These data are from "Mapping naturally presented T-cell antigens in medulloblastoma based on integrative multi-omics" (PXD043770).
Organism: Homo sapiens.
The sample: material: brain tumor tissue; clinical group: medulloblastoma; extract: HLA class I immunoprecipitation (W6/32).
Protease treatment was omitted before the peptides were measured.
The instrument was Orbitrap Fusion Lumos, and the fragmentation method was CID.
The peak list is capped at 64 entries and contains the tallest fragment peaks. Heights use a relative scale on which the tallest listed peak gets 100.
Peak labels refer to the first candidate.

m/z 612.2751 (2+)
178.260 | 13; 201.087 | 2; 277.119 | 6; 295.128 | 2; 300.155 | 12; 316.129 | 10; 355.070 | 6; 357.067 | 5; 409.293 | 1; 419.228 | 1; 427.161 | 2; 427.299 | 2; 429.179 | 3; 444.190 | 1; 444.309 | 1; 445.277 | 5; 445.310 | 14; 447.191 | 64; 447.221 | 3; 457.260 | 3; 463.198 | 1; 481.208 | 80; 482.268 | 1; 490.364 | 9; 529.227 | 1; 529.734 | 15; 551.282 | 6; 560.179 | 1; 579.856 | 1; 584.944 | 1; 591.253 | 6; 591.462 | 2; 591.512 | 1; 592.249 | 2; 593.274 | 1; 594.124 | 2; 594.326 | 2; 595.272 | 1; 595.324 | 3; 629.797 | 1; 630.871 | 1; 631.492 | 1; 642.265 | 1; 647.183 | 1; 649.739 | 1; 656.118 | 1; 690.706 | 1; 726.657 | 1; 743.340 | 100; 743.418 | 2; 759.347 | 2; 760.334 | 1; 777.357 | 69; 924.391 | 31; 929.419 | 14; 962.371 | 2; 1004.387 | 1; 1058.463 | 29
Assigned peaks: 295.128 [y2], 481.208 [y3], 777.357 [y6], 924.391 [y7], 201.087 [b2], 300.155 [b3], 447.191 [b4], 743.340 [b7], 929.419 [b8], 1058.463 [b9], 277.119 [y2-H2O], 463.198 [y3-H2O], 591.253 [y4-H2O], 759.347 [y6-H2O], 760.334 [y6-NH3], 429.179 [b4-H2O], 551.282 [b6-CH4SO], 316.129 [int. WE], 444.190 [int. QWE]
Suggested sequence: AEVM[Oxidation]PAQWEF (confidence 99%)
Formula: C56H78N12O17S
Error: +2.3 ppm
Explained intensity: 79%
Bond coverage: 6 of 9
Protein's organism: Homo sapiens
Observed mass: 1222.536 Da
Order not fixed by the main ion series: A1-E2, P5-Q7